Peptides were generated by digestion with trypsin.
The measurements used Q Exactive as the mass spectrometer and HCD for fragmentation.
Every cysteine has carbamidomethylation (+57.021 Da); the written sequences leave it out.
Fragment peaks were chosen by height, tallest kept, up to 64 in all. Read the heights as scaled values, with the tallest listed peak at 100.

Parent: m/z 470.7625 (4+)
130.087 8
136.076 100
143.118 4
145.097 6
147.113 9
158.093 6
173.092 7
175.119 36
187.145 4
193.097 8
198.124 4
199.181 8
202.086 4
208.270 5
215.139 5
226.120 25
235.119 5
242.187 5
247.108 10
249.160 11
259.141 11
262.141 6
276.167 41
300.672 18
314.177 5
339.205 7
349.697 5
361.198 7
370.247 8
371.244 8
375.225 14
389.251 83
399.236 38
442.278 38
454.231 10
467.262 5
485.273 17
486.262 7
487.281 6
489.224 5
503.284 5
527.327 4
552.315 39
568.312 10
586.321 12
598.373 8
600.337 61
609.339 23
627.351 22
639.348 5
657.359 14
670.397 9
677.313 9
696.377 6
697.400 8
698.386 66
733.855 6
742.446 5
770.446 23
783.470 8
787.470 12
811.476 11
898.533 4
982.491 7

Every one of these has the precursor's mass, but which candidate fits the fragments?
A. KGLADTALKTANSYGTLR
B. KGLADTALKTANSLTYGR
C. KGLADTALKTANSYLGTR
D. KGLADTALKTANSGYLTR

KGLADTALKTANSGYLTR, option D.

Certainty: confident
Peak labels:
ion	m/z
imm Y	136.076
y3	389.251
y13^2	698.386
y2	276.167
y4	552.315
y1	175.119
b8	770.446
y5	609.339
b13-H2O^2	627.351
b5	485.273
b7	657.359
b6	586.321
y2-NH3	259.141
b6-H2O	568.312
b4	370.247
y3-H2O	371.244
y9	982.491
internal TA	173.092
y1-NH3	158.093
y6	696.377
internal TA-CO	145.097
b5-H2O	467.262
b7-H2O	639.348
internal LK	242.187
internal LT	215.139
a8	742.446
b9	898.533
internal LT-CO	187.145